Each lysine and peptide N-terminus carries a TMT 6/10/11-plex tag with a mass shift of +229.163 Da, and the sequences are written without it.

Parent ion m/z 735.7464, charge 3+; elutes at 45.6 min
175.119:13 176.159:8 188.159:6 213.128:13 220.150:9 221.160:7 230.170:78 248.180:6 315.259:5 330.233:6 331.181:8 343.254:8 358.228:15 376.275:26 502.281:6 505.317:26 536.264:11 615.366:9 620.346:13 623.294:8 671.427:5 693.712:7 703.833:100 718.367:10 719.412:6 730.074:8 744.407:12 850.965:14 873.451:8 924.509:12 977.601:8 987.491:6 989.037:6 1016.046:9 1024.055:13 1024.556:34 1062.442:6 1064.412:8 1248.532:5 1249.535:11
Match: QGSIEENQIKDEK, probability 0.99
Modifications: only the fixed ones; Intensity explained: 43%; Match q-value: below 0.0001; Source protein: Caldesmon 1 (CALD1, A0A3Q2HWP2); Position in protein: 200-212; Organism: Equus caballus; Neutral mass: 2204.217 Da; Order not fixed by the main ion series: G2-S3, Q8-I9
Identified fragments: 376.275 [y(1)] | 505.317 [y(2)] | 620.346 [y(3)] | 977.601 [y(4)] | 924.509 [y(12) 2+] | 358.228 [b(1)] | 502.281 [b(3)] | 615.366 [b(4)] | 744.407 [b(5)] | 873.451 [b(6)] | 987.491 [b(7)] | 850.965 [b(11) 2+] | 330.233 [a(1)] | 730.074 [parent-NH3 3+] | 230.170 [cleaved tag]

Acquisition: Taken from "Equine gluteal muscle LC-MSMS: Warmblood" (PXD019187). Organism(s): Equus caballus. Sample details: strain: Warmblood; material: gluteus medius muscle; mixed groups: myofibrillar myopathy and control horses in one TMT10 set; extract: RIPA buffer protein extract, tryptic peptides. Protein digestion was performed with trypsin. The measurements were made on Q Exactive HF.